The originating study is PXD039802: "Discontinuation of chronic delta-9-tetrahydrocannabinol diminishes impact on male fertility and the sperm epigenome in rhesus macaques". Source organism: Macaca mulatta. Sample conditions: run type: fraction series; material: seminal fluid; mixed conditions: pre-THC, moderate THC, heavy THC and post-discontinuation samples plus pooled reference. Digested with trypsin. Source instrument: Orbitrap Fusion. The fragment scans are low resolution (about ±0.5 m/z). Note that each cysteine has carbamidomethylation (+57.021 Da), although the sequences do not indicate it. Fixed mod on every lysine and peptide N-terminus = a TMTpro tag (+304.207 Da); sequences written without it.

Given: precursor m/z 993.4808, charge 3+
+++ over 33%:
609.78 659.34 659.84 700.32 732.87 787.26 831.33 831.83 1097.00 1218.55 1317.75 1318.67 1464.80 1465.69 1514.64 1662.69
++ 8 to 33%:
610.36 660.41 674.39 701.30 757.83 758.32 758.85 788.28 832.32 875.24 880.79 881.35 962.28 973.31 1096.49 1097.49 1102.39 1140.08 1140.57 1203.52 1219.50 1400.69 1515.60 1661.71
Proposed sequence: AQGLSDDNIVFPDVTEWSPHTSVC
Probability correct: 90%
Calculated mass: 2977.4088 Da
Error: +3.9 ppm
Matched intensity: 70%
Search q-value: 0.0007
Measured neutral mass: 2977.421 Da
Residues whose order the peaks leave open: A1-L4, S5-I9, P12-V14, P19-V23
Peak identities:
ion	m/z
y6+	700.32
y7+	787.26
y8+	973.31
y9+	1102.39
y10+	1203.52
y13+	1514.64
y13++	757.83
y14+	1661.71
y14++	831.33
y15++	881.35
b4+	674.39
b9+	1218.55
b10+	1317.75
b10++	659.34
b11+	1464.80
b17++	1097.00
b18++	1140.08
b23++	1400.69
y6+ isotope	701.30
y7+ isotope	788.28
b9+ isotope	1219.50
b10+ isotope	1318.67
b11+ isotope	1465.69
y13+ isotope	1515.60
y14+ isotope	1662.69